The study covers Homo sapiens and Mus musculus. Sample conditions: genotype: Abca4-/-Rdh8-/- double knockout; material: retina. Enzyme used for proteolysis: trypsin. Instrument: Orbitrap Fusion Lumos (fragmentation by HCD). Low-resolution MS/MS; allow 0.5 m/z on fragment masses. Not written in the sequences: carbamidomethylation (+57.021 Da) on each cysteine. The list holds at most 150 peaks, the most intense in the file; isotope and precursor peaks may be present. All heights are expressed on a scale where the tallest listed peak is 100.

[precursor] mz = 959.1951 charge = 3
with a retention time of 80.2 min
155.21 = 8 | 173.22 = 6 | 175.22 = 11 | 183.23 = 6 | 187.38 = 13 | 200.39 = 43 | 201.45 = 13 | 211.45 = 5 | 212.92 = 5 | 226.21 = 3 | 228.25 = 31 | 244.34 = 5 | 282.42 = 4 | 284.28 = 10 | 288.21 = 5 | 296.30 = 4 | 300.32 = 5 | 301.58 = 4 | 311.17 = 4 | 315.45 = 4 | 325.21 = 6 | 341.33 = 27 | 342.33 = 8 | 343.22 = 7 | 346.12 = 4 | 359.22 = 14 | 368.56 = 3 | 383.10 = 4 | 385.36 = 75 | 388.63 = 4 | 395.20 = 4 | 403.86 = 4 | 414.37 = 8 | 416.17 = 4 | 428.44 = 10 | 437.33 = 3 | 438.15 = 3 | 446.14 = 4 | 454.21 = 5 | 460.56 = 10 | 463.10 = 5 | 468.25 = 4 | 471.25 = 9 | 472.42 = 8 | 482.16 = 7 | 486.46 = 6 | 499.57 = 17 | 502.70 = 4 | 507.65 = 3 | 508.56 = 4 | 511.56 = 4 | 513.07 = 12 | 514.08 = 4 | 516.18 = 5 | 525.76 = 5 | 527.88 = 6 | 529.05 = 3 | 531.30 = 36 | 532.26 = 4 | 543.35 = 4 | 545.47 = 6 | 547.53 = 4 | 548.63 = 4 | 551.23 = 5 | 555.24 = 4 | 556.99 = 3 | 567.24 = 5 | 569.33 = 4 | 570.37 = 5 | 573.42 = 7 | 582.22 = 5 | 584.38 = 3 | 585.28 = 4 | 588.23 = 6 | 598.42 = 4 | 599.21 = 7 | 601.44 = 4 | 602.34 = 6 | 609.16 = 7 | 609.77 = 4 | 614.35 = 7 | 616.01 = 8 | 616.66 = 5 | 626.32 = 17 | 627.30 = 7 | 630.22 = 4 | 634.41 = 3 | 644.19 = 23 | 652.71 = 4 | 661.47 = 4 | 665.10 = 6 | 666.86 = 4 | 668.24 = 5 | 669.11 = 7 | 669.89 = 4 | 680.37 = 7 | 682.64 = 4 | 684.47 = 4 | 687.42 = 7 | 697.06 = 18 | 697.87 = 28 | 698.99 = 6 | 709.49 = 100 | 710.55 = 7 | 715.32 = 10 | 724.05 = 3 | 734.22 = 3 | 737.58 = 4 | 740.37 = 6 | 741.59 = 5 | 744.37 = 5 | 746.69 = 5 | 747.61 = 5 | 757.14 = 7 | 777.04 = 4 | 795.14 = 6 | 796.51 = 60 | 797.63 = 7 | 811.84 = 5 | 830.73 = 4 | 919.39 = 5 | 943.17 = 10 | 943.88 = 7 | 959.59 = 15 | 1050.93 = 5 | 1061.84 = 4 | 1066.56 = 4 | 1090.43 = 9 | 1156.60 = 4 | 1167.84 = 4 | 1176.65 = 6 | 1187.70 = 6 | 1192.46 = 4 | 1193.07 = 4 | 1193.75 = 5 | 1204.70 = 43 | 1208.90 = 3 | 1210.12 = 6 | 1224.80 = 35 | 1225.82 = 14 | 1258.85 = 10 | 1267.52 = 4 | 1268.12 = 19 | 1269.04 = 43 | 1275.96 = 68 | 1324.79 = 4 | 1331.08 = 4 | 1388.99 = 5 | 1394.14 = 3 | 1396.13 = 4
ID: unidentified